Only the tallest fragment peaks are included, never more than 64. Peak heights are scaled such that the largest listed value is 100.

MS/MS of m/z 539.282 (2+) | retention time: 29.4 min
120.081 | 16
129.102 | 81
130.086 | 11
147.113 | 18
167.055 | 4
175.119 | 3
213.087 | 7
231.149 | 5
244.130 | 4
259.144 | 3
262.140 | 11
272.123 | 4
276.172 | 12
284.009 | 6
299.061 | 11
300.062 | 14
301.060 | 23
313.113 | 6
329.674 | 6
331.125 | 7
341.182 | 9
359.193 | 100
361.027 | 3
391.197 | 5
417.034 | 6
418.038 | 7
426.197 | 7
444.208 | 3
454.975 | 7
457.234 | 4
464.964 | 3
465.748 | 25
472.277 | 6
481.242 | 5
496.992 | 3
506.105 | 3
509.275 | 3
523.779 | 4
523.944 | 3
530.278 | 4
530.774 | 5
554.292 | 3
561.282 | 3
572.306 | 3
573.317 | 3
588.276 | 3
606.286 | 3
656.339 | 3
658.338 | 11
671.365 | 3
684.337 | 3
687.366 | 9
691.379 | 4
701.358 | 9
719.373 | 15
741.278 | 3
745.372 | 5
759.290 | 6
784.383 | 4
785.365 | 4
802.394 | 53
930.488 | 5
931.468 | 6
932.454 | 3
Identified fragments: 147.113 = y1 +K | 262.140 = y2 +D | 359.193 = y3 +P | 472.277 = y4 +I | 687.366 = y6 +NT | 802.394 = y7 +D | 930.488 = y8 +K | 465.748 = y8++ | 276.172 = b2 +FK | 391.197 = b3 +D | 606.286 = b5 +NT | 719.373 = b6 +I | 129.102 = y1-H2O | 130.086 = y1-NH3 | 244.130 = y2-H2O | 341.182 = y3-H2O | 784.383 = y7-H2O | 785.365 = y7-NH3 | 457.234 = y8-NH3++ | 259.144 = b2-NH3 | 588.276 = b5-H2O | 701.358 = b6-H2O | 691.379 = a6 | 530.278 = prec-H2O++ | 530.774 = prec-NH3++ | 213.087 = int. PD | 313.113 = int. DNT-H2O | 331.125 = int. DNT | 444.208 = int. DNTI | 120.081 = immonium F
Assignment: FKDNTIPDK - 0.99
Modifications: none; Matched intensity: 71%; Organism: Homo sapiens; Order not fixed by the main ion series: N4-T5

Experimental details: The sample was prepared from Homo sapiens. The enzyme used for digestion was trypsin. MS2 fragmentation method: HCD.